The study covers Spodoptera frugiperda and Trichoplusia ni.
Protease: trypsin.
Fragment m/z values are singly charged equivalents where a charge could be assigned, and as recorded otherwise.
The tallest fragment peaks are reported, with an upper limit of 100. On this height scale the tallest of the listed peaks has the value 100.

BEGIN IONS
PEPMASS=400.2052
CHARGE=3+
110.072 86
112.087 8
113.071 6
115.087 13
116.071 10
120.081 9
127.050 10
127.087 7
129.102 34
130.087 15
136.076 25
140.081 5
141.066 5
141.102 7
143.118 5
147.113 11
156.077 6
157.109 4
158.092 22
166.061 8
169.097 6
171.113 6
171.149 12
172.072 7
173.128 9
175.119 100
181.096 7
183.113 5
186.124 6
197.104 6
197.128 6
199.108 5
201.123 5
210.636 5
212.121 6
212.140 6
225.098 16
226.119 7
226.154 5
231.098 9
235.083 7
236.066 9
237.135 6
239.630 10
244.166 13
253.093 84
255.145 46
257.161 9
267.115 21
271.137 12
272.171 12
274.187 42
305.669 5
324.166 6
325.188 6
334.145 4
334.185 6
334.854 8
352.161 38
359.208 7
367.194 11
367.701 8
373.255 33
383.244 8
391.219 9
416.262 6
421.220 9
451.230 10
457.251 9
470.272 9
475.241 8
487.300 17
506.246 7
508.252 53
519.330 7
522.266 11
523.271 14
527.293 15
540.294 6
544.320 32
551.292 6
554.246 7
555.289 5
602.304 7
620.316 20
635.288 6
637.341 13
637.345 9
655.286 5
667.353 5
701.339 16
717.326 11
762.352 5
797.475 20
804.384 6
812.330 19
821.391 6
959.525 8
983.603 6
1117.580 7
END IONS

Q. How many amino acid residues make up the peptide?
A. Length: 11 residues.

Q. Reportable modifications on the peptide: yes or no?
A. Yes. To report: oxidation on M6.

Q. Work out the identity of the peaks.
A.
| m/z | ion |
|---|---|
| 175.119 | y1 |
| 110.072 | Imm-H |
| 253.093 | b2 |
| 508.252 | b5 |
| 274.187 | y2 |
| 352.161 | b3 |
| 373.255 | y3 |
| 544.320 | y5 |
| 158.092 | y1-NH3 |
| 487.300 | y4 |
| 225.098 | a2 |
| 527.293 | y5-NH3 |
| 451.230 | b4 |
| 127.050 | b2 2+ |
| 470.272 | y4-NH3 |
| 257.161 | y2-NH3 |
| 112.087 | Imm-R-NH3 |
| 226.119 | b4 2+ |
| 235.083 | b2-H2O |
| 172.072 | internal-GN |
| 237.135 | internal-HV |
| 324.166 | a3 |
| 655.286 | b6 |
| 762.352 | b8-CH4SO |
| 157.109 | y1-H2O |

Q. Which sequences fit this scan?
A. DHVVGM(+15.99)GNVVR
Probability correct: 99%
Runners-up: nothing close

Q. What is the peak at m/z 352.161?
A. m/z 352.161 is b3: the first 3 residues (DHV), charge 1+.

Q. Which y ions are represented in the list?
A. y1, y2, y3, y4 and y5.

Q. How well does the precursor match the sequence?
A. The m/z calculates to 400.2048, so the error is +1.1 ppm.

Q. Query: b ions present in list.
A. b2, b3, b4, b5 and b6.